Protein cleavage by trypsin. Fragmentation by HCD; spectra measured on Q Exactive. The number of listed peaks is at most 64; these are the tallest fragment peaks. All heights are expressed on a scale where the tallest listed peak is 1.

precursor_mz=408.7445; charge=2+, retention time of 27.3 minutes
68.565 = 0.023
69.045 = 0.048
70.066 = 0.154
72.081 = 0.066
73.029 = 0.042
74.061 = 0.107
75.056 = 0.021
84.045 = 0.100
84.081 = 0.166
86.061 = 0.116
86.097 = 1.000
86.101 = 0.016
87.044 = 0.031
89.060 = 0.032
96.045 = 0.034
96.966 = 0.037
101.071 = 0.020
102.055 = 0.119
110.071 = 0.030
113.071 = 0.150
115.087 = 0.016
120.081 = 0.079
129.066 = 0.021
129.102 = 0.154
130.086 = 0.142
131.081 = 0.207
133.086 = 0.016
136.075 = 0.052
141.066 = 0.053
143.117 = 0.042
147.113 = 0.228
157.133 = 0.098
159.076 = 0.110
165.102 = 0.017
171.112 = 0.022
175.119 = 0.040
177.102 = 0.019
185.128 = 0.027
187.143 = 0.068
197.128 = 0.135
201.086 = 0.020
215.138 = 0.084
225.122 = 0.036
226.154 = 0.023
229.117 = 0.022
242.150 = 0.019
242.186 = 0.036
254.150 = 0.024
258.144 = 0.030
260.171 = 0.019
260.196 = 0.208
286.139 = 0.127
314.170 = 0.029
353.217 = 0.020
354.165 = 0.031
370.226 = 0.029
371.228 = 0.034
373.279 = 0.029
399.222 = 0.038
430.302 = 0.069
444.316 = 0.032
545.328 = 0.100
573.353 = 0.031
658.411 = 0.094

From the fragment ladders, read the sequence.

The precursor m/z of 408.7445 at charge 2+ translates to a neutral mass of 815.474 Da.

The y series goes from the C-terminus, and its starting value is water plus a proton (19.018):
y1 147.113: +128.095 = K
y2 260.196: +113.083 = L/I
y3 373.279: +113.083 = L/I
y4 430.302: +57.023 = G
y5 545.328: +115.026 = D
y6 658.411: +113.083 = L/I
What remains between the final y ion and the whole peptide (MH+)? 158.07 = maybe A + S, or G + T; order not shown

Partial sequence: <158.07>LDGLLK. Leu and Ile weigh the same, so both are written L.

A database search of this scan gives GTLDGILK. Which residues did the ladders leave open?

158.07: GT, 158.069 by calculation
Total: 815.475 Da calculated, 815.474 Da from the precursor.

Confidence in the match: 99%
Fragment assignments: 147.11: y1; 260.20: y2; 373.28: y3; 430.30: y4; 545.33: y5; 658.41: y6; 159.08: b2; 129.10: y1-H2O; 130.09: y1-NH3; 242.19: y2-H2O; 371.23: y7-H2O++; 141.07: b2-H2O; 254.15: b3-H2O; 131.08: a2; 143.12: int. GI-CO; 171.11: int. GI; 187.14: int. TL-CO; 197.13: int. TL-H2O; 215.14: int. TL; 229.12: int. LD; 286.14: int. LDG; 399.22: int. LDGI; 74.06: T immonium; 84.08: K-NH3 immonium; 86.10: L/I immonium